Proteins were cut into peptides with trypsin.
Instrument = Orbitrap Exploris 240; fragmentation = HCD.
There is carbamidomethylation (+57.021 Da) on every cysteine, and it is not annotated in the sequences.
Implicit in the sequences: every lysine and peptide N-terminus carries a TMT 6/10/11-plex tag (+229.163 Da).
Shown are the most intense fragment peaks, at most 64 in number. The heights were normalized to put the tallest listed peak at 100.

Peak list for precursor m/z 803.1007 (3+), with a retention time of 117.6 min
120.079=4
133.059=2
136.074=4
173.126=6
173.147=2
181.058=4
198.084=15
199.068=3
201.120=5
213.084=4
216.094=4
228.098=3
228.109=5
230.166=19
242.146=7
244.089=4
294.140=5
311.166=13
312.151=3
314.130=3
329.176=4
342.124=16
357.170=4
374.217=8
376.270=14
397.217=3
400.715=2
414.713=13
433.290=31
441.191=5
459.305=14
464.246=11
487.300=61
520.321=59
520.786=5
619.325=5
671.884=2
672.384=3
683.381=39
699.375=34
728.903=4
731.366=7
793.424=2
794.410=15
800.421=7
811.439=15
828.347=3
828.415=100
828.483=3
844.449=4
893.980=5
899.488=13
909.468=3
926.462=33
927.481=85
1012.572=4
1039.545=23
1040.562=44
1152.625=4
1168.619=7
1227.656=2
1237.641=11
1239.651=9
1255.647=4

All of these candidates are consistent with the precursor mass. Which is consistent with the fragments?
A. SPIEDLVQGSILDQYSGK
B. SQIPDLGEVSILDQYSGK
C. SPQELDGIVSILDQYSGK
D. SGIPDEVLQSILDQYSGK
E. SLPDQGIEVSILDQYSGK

Option D.

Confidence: confident, 99%
Labelled peaks: Y immonium at 136.074 | internal SI-CO at 173.126 | internal QS-H2O at 198.084 | internal SI at 201.120 | internal PD at 213.084 | internal QS at 216.094 | whole tag at 230.166 | internal LQ at 242.146 | internal DQ at 244.089 | internal LQS-H2O at 311.166 | internal LQS at 329.176 | internal PDE at 342.124 | internal LDQ at 357.170 | b2 at 374.217 | y1 at 376.270 | y5-H2O²⁺ at 397.217 | y2 at 433.290 | internal PDEV at 441.191 | a3 at 459.305 | b3 at 487.300 | y3 at 520.321 | y4 at 683.381 | b5 at 699.375 | y5-H2O at 793.424 | y5-NH3 at 794.410 | a6 at 800.421 | y5 at 811.439 | b6 at 828.415 | a7 at 899.488 | b7-H2O at 909.468 | y6 at 926.462 | b7 at 927.481 | a8 at 1012.572 | y7 at 1039.545 | b8 at 1040.562 | y8 at 1152.625 | b9 at 1168.619 | a10 at 1227.656 | b10-H2O at 1237.641 | y9 at 1239.651 | b10 at 1255.647